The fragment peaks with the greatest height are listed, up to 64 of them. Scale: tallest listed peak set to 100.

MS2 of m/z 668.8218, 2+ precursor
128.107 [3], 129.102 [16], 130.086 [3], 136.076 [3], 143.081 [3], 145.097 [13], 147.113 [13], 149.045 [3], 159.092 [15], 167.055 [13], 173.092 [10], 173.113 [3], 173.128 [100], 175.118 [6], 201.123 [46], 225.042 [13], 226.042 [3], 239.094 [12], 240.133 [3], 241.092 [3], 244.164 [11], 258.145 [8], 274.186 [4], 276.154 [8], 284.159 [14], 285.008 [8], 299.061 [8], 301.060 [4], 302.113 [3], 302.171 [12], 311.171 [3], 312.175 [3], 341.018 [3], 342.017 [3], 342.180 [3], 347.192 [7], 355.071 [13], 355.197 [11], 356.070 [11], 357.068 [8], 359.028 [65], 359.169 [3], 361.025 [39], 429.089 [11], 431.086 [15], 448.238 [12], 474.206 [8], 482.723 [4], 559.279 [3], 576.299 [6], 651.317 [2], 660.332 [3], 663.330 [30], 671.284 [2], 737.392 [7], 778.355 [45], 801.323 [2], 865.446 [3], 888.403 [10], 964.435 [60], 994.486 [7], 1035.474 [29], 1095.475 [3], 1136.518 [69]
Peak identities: [(129.102, "y1-H2O+"), (130.086, "y1-NH3+"), (145.097, "int. TA-CO"), (147.113, "y1+"), (159.092, "imm W"), (173.092, "int. TA"), (173.128, "a2+"), (201.123, "b2+"), (258.145, "y2-H2O+"), (276.154, "y2+"), (284.159, "b3-H2O+"), (302.113, "int. WD"), (302.171, "b3+"), (347.192, "y3+"), (355.197, "b4-H2O+"), (359.169, "int. TAW"), (448.238, "y4+"), (474.206, "y8-NH3++"), (482.723, "y8++"), (576.299, "y5+"), (663.330, "y6+"), (778.355, "y7+"), (964.435, "y8+"), (1035.474, "y9+"), (1136.518, "y10+")]
Leading candidate: TVTAWDSQTAEK 0.99
PTMs: none
Chemical formula: C57H89N15O22
Monoisotopic mass: 1335.6307 Da

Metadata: Organism(s): Homo sapiens. The study compares the secreted proteins (secretome) of parental MDA-MB-231 breast cancer cells and a bone-tropic subclone (1833). Both were grown under normoxia or hypoxia for 24 h. Conditioned media were analysed by label-free proteomics (two repeats) and by SILAC with standard and reverse labelling (two repeats). Experimental condition: material: conditioned medium (secretome); treatment: hypoxia (1% oxygen); time: 24 h; medium: serum-free DMEM; method: SILAC (heavy R10/K8 and light R0/K0, mixed 1:1); silac mix: bone tropic heavy, parental light. Fragmentation method: HCD.